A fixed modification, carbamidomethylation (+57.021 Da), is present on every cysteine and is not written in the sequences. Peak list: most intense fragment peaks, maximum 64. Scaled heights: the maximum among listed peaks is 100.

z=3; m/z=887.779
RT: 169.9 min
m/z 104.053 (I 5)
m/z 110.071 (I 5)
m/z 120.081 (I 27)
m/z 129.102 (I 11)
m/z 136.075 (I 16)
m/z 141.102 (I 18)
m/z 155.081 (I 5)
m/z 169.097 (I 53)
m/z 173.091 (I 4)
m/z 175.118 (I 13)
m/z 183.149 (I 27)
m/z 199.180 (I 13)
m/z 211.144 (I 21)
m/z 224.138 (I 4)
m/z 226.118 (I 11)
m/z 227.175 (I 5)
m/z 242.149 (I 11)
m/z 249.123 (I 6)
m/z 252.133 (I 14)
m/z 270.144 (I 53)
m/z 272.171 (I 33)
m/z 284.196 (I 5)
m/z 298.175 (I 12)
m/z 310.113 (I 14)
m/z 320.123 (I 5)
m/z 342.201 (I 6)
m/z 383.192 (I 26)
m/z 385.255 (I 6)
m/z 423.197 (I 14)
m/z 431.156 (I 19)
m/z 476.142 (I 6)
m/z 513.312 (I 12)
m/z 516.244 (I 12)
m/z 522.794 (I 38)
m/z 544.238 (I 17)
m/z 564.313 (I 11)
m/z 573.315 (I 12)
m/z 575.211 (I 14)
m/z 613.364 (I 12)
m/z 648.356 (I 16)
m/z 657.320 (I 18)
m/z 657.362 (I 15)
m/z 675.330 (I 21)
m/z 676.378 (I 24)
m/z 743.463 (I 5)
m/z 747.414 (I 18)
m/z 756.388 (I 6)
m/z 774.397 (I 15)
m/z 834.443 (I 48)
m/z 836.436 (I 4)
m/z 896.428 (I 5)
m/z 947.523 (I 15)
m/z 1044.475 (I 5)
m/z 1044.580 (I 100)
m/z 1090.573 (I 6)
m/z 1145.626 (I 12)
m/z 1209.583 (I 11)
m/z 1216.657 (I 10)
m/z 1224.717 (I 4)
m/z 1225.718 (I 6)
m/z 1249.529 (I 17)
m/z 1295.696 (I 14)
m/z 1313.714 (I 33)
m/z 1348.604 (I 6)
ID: EFGDLLVDNMDVPATPLSAYQIPR
Confidence: high, 99%
Elemental formula: C119H185N29O38S
Ions assigned: 104.053 = imm(M) | 120.081 = imm(F) | 136.075 = imm(Y) | 141.102 = int PA-CO | 155.081 = int AT-H2O | 169.097 = int PA | 173.091 = int AT | 175.118 = y1 | 183.149 = int PL-CO | 199.180 = int LL-CO | 211.144 = int PL | 227.175 = int LL | 242.149 = int QI | 249.123 = a2 | 252.133 = int PAT-H2O | 270.144 = int PAT | 272.171 = y2 | 298.175 = int PLS | 320.123 = int FGD | 342.201 = int DLL | 383.192 = int DVPA | 385.255 = y3 | 431.156 = b4-H2O | 476.142 = int DNMD | 513.312 = y4 | 522.794 = y9²⁺ | 544.238 = b5-H2O | 564.313 = y10-H2O²⁺ | 573.315 = y10²⁺ | 648.356 = y12-H2O²⁺ | 657.320 = b6-H2O | 657.362 = y12²⁺ | 675.330 = b6 | 676.378 = y5 | 747.414 = y6 | 756.388 = b7-H2O | 774.397 = b7 | 834.443 = y7 | 947.523 = y8 | 1044.580 = y9 | 1145.626 = y10 | 1216.657 = y11 | 1249.529 = b11 | 1295.696 = y12-H2O | 1313.714 = y12 | 1348.604 = b12

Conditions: Species sampled: Homo sapiens. Proteins were subjected to digestion with trypsin. Peptides were fragmented with HCD.